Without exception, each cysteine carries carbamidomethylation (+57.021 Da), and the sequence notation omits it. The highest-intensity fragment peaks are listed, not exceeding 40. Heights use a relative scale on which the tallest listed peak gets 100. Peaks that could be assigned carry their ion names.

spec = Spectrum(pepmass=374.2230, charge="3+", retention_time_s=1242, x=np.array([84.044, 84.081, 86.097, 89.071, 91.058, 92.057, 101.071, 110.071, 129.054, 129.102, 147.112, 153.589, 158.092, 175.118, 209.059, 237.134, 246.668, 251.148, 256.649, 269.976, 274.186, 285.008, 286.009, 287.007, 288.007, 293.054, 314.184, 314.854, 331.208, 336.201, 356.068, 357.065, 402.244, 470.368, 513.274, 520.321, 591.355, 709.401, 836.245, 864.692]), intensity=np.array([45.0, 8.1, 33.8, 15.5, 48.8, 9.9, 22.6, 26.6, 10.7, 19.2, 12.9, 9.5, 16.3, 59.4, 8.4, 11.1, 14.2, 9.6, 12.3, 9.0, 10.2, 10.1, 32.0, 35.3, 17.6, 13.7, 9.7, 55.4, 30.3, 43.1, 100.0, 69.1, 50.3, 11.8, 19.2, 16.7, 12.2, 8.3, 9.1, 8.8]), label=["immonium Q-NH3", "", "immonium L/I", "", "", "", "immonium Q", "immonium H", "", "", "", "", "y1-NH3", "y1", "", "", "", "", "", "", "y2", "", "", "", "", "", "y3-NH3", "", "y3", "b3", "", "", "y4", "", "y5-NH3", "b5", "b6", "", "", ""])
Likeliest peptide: VVHLAAQAGVR
Match probability: 0.99
Calculated monoisotopic mass: 1119.6513 Da; Bonds covered: 7 of 10; Taxon: Nitrospira moscoviensis; Measured neutral mass: 1119.647 Da; Order taken from the database: V1-H3, L4-A5

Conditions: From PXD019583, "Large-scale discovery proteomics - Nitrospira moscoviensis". Sample organism: Nitrospira moscoviensis. Recorded for this sample: run type: fraction series; strain: M-1; genome: NZ_CP011801.1; material: cells; medium: NOB mineral salts medium with nitrite; setting: membrane bioreactor, steady state; extract: soluble protein fraction, high pH reversed-phase fractionated; fraction: high pH fraction 6. Proteolysis was carried out with trypsin. Mass spectrometer used: Q Exactive.